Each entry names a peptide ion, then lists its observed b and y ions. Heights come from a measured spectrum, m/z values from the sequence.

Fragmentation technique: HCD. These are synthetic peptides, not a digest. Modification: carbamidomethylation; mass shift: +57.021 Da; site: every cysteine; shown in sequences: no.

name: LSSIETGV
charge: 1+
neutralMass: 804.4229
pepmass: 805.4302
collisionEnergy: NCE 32
data:
  175.1077: 64  # y2
  201.1234: 100  # b2
  276.1554: 56  # y3
  288.1554: 72  # b3
  401.2395: 17  # b4
  405.1980: 36  # y4
  530.2820: 36  # b5

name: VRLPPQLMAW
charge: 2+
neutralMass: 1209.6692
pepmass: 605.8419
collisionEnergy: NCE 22
data:
  205.0972: 58  # y1
  256.1768: 8  # b2
  276.1343: 62  # y2
  346.2161: 4  # b6^2
  369.2609: 12  # b3
  402.7581: 54  # b7^2
  407.1747: 14  # y3
  466.3136: 5  # b4
  468.2784: 55  # b8^2
  503.7970: 100  # b9^2
  520.2588: 5  # y4
  691.4250: 19  # b6
  745.3702: 5  # y6
  804.5090: 43  # b7
  842.4229: 10  # y7
  935.5495: 71  # b8
  955.5070: 10  # y8
  1006.5866: 84  # b9

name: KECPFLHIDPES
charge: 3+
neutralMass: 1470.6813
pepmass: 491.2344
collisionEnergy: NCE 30
data:
  106.0499: 57  # y1
  258.1448: 2  # b2
  332.1452: 1  # y3
  418.1755: 6  # b3
  456.7234: 23  # b7^2
  513.2655: 4  # b8^2
  515.2283: 1  # b4
  570.7789: 100  # b9^2
  619.3054: 13  # b10^2
  662.2966: 2  # b5
  683.8267: 16  # b11^2
  775.3807: 7  # b6
  912.4396: 4  # b7
  1025.5237: 3  # b8
  1140.5507: 3  # b9